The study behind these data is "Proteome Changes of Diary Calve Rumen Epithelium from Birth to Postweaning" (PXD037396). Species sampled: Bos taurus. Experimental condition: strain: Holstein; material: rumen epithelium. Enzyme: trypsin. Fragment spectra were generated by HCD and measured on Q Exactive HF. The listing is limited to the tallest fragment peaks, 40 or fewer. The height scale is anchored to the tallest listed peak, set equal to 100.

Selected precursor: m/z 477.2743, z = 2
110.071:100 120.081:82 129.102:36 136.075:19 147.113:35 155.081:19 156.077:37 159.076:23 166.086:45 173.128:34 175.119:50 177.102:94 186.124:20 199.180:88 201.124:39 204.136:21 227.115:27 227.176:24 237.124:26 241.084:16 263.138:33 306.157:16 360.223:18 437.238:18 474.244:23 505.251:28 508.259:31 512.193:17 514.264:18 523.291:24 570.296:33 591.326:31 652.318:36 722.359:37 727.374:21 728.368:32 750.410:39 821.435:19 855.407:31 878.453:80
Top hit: IINVSSLAH, probability 0.65
Assigned peaks: y1 = 156.077; y2 = 227.115; y5 = 514.264; y7 = 727.374; b2 = 227.176; a2 = 199.180; imm H = 110.071